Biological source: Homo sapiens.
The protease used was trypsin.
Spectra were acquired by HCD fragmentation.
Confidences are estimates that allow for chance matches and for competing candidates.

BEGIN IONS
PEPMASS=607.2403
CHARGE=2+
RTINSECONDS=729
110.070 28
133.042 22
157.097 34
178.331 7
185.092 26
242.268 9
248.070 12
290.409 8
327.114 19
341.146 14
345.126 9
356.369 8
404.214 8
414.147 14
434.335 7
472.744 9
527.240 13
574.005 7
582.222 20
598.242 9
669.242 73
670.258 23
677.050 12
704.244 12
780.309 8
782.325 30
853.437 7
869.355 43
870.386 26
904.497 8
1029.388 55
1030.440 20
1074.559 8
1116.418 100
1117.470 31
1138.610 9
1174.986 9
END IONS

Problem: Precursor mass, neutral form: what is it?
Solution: Computed: 1212.466 Da. Method: (m/z − 1.00728) × 2.

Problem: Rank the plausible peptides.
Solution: PSC(cam)SISSC(cam)C(cam)R
ID confidence: 0.99

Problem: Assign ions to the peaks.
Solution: imm(C(cam)) = 133.042 | a2 = 157.097 | b2 = 185.092 | internal SC(cam) = 248.070 | b3-H2O = 327.114 | b3 = 345.126 | b4-H2O = 414.147 | p-H2O²⁺ = 598.242 | y5 = 669.242 | y6 = 782.325 | y7 = 869.355 | y8 = 1029.388 | y9 = 1116.418

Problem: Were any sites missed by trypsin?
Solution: Zero missed sites.